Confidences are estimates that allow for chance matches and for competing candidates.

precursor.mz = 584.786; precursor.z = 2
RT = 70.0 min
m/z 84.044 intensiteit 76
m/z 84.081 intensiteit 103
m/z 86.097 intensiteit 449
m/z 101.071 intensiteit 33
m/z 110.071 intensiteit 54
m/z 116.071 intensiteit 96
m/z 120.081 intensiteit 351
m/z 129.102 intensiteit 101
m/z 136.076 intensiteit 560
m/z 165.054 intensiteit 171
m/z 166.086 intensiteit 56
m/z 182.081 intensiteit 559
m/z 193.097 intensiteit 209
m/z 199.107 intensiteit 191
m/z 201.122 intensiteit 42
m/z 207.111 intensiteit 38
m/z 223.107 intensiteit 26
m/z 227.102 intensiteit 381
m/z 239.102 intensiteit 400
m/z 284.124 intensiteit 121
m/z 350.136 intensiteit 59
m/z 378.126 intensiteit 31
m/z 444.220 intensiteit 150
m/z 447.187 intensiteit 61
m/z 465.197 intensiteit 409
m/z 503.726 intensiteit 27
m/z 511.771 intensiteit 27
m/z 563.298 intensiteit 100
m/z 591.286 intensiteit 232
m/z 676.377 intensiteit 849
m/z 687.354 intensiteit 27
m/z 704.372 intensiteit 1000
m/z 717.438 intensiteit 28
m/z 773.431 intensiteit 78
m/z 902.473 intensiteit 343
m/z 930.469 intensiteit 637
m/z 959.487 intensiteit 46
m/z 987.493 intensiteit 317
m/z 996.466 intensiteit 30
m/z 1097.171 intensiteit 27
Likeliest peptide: ATDRFLPEGY (prob. 0.99)
Modifications: none
Intensity explained: 84%
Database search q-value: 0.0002
Protein's organism: Homo sapiens
Marked peaks:
b6	704.372
a6	676.377
b8	930.469
imm(Y)	136.076
y1	182.081
imm(L/I)	86.097
y4	465.197
y2	239.102
internal PE	227.102
imm(F)	120.081
a8	902.473
b9	987.493
b5	591.286
internal PE-CO	199.107
b4	444.220
internal PEG	284.124
imm(E-H2O)	84.044
y4-H2O	447.187
y3-H2O	350.136

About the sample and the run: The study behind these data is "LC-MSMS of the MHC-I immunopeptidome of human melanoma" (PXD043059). Sample origin: Homo sapiens. Conditions of this sample: extract: MHC class I immunoprecipitated peptides. Enzyme field: none; sample not digested. Source instrument: orbitrap.